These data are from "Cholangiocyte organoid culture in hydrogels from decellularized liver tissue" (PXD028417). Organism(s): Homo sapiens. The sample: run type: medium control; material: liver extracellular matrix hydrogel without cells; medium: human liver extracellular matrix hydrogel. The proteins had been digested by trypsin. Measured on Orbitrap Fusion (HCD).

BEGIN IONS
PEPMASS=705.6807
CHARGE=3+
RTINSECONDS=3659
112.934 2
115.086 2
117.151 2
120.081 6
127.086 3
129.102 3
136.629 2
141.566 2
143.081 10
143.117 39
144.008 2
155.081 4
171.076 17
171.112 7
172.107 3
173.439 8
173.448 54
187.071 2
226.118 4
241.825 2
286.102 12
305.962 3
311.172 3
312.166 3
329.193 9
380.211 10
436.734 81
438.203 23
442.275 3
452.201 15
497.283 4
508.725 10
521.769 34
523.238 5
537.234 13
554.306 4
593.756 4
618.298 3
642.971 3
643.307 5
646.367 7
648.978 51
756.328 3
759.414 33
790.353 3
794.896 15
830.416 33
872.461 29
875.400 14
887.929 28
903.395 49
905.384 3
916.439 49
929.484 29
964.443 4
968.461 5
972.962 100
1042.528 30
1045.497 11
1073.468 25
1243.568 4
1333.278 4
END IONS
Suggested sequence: GLP(+15.99)GDAGREGFP(+15.99)GP(+15.99)P(+15.99)GFIGPR [0.90]
Elemental formula: C93H139N27O30
Calculated monoisotopic mass: 2114.0181 Da
Precursor mass error: +1.0 ppm
Explained intensity: 69%
Cleavages seen: 12 of 20
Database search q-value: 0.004
Organism: Homo sapiens
Residues the ladder does not order: G1-L2, G7-F11, G16-F17, G19-R21
Annotation:
  329.193 y3
  442.275 y4
  646.367 y6
  759.414 y7
  380.211 y7^2
  872.461 y8
  436.734 y8^2
  929.484 y9
  1042.528 y10
  521.769 y10^2
  794.896 y15^2
  830.416 y16^2
  887.929 y17^2
  916.439 y18^2
  972.962 y19^2
  648.978 y19^3
  171.112 b2
  1243.568 b13
  312.166 y3-NH3
  964.443 y19-NH3^2
  143.117 a2
  127.086 int GP-CO
  143.081 int P(+15.99)G-CO
  155.081 int GP
  171.076 int P(+15.99)G
  187.071 int DA
  286.102 int P(+15.99)GD
  120.081 imm. F